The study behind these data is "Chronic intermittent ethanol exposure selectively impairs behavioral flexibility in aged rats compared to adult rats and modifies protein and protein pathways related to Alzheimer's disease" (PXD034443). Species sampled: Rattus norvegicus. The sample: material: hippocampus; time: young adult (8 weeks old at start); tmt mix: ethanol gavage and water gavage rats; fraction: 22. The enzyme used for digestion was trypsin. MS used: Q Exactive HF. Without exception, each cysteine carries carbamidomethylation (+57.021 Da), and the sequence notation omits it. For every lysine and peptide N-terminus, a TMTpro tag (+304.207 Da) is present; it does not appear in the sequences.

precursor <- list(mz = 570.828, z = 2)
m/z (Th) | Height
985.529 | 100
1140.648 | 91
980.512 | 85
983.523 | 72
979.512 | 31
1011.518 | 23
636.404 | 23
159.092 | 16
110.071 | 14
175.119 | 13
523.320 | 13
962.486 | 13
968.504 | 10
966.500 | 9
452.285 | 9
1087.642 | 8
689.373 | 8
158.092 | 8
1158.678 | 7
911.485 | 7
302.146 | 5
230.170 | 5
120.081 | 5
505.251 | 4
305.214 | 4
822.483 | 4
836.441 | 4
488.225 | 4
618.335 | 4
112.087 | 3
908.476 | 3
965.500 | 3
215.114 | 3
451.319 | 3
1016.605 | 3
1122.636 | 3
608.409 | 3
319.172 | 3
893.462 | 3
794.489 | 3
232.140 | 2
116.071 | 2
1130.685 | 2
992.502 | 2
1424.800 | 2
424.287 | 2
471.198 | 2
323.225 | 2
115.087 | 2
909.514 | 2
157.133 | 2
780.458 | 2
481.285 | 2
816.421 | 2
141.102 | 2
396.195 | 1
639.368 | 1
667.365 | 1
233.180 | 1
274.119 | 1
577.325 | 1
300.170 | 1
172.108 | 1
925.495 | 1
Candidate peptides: {"FALWSGR": 0.99}
Modifications: only the fixed ones; Intensity explained: 34%; Bond coverage: 6 of 6; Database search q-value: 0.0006
Peak assignments: y1 175.119; y2 232.140; y3 319.172; y4 505.251; y5 618.335; y6 689.373; b1 452.285; b2 523.320; b3 636.404; b4 822.483; b5 909.514; y1-NH3 158.092; y2-NH3 215.114; y3-NH3 302.146; y4-NH3 488.225; a1 424.287; a3 608.409; a4 794.489; precursor 1140.648; imm. R-NH3 112.087; imm. F 120.081; imm. W 159.092; intact tag 305.214